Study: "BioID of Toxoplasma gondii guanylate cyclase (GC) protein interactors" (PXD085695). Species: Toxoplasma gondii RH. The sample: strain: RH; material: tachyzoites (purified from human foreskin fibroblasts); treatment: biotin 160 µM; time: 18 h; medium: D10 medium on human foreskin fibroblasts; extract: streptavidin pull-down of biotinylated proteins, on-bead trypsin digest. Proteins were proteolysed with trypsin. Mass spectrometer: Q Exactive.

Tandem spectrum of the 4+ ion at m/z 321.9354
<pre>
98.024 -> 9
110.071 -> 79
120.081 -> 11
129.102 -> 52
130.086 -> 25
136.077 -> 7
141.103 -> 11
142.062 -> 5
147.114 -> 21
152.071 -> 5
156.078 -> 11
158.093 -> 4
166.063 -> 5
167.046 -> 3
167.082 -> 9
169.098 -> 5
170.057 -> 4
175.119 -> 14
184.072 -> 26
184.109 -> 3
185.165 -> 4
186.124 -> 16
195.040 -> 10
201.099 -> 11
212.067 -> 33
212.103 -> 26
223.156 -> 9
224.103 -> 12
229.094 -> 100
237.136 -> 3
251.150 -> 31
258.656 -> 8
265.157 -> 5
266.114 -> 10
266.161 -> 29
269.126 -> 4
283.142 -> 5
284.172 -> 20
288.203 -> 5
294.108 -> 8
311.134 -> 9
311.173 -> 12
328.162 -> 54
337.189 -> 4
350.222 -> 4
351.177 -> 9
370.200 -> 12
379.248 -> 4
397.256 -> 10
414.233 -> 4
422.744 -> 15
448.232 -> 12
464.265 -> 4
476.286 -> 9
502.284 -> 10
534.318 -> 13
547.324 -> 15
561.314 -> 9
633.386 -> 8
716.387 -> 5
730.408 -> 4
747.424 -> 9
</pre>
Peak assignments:
  147.114 y1 +K
  284.172 y2 +H
  397.256 y3 +L
  534.318 y4 +H
  633.386 y5 +V
  747.424 y6 +N
  422.744 y7 2+ +P
  229.094 b2 +NN
  328.162 b3 +V
  129.102 y1-H2O
  130.086 y1-NH3
  266.161 y2-H2O
  379.248 y3-H2O
  414.233 y7-NH3 2+
  212.067 b2-NH3
  311.134 b3-NH3
  201.099 a2
  184.109 PN-CO internal
  212.103 PN internal
  223.156 HL-CO internal
  237.136 VH internal
  251.150 HL internal
  311.173 PNV internal
  350.222 VHL internal
  351.177 NVH internal
  448.232 PNVH internal
  464.265 NVHL internal
  561.314 PNVHL internal
  110.071 imm(H)
Match: NNVLPNVHLHK [99%]
Modified residues: none | Formula: C57H93N19O15 | Intensity explained: 69% | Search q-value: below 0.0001 | Precursor neutral mass: 1283.712 Da